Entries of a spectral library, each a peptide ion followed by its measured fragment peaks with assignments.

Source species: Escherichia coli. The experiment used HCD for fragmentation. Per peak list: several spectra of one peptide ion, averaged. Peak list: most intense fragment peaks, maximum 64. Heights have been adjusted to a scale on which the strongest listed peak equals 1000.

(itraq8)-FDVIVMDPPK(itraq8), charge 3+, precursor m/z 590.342
<peaks>
101.07 <32>
102.06 <52>
104.05 <113> (Imm-M)
110.07 <247>
130.07 <93>
136.08 <103>
139.09 <56>
141.09 <42>
141.10 <54>
143.10 <72>
143.11 <25>
145.10 <108>
145.11 <44>
147.11 <86>
149.12 <54>
153.11 <49>
155.12 <25>
157.10 <26>
158.08 <32>
159.09 <37>
159.10 <29>
160.09 <42>
161.11 <45>
162.09 <63>
163.10 <371>
163.11 <100>
165.12 <51>
166.10 <1000>
175.12 <56>
185.09 <48>
187.09 <26>
199.11 <43>
201.18 <218>
203.12 <46>
203.18 <59>
205.19 <74>
208.15 <37>
219.19 <194>
221.20 <52>
223.20 <71>
227.10 <32>
247.08 <28>
249.05 <32>
259.09 <183>
261.10 <79>
274.69 <195> (y2++)
298.16 <26>
305.21 <105> (tag ion)
323.22 <301> (y3++)
346.15 <27> (int VMD)
418.30 <34>
440.28 <62>
451.32 <383> (y1)
452.28 <47> (b1)
508.34 <39>
522.35 <31>
548.37 <296> (y2)
567.31 <396> (b2)
638.38 <44> (a3)
645.42 <272> (y3)
665.39 <29>
666.38 <375> (b3)
779.46 <245> (b4)
878.53 <82> (b5)
</peaks>
Certainty: secure, 99%

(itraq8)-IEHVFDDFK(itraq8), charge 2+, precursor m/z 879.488
<peaks>
104.05 <93>
110.07 <304> (Imm-H)
136.08 <95>
139.09 <181>
141.09 <128>
141.10 <194>
143.10 <284>
143.11 <119>
145.10 <416>
145.11 <188>
147.11 <310>
149.12 <215>
157.10 <92>
159.10 <94>
161.11 <147>
163.10 <155>
163.11 <183>
165.12 <127>
166.10 <397>
175.12 <274>
188.11 <111>
201.18 <1000>
203.18 <264>
205.19 <323>
219.19 <671>
221.20 <172>
223.20 <224>
259.09 <864>
261.10 <174>
267.11 <83>
304.22 <85>
305.21 <442> (tag ion)
323.22 <132>
348.22 <339>
376.25 <92>
390.30 <124> (a1)
404.28 <108>
412.74 <168>
418.30 <528> (b1)
436.25 <130>
442.28 <100>
451.32 <410> (y1)
505.33 <95>
547.34 <436> (b2)
598.39 <313> (y2)
650.34 <104>
656.40 <136> (a3)
684.40 <437> (b3)
713.42 <120> (y3)
719.44 <292>
755.47 <83> (a4)
767.39 <161>
783.47 <219> (b4)
828.43 <82> (y4)
859.52 <130>
975.51 <154> (y5)
1045.56 <125> (b6)
1160.59 <156> (b7)
1211.62 <89> (y7)
1340.69 <147> (y8)
1451.71 <107>
1452.70 <156>
1453.75 <381>
1539.76 <81>
</peaks>
Certainty: secure, 99%

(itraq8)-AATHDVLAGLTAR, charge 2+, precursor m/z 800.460
<peaks>
110.07 <280> (Imm-H)
139.09 <128>
141.09 <97>
141.10 <141>
143.10 <194>
143.11 <69>
145.10 <220>
145.11 <148>
147.11 <189>
149.12 <150>
157.10 <71>
158.09 <98> (y1-NH3)
161.11 <83>
162.10 <75>
163.10 <94>
163.11 <108>
165.12 <92>
166.10 <193>
175.12 <506> (y1)
201.18 <638>
203.19 <179>
205.19 <211>
219.20 <354>
221.20 <101>
223.20 <131>
246.16 <82> (y2)
253.10 <86> (int HD)
261.10 <82>
304.23 <141>
305.21 <203> (tag ion)
323.22 <88>
330.18 <80> (y3-NH3)
347.21 <67> (y3)
348.25 <117> (a1)
376.25 <1000> (b1)
400.72 <283>
419.29 <98> (a2)
447.29 <391> (b2)
450.25 <224> (b6++)
451.32 <93>
506.79 <62> (b7++)
517.31 <138> (y5)
530.33 <122> (b3-H2O)
542.31 <81> (b8++)
548.33 <167> (b3)
570.82 <85> (b9++)
571.33 <89> (y6-NH3)
588.35 <167> (y6)
685.40 <73> (b4)
701.44 <172> (y7)
791.46 <105> (prec-H2O++)
899.50 <112> (b6)
915.53 <268> (y9)
1012.58 <65> (b7)
1052.59 <325> (y10)
1153.64 <296> (y11)
1224.68 <436> (y12)
1277.70 <67>
1295.72 <968>
1381.74 <159>
1451.81 <65>
1453.81 <77>
1455.82 <94>
1457.82 <177>
</peaks>
Certainty: secure, 99%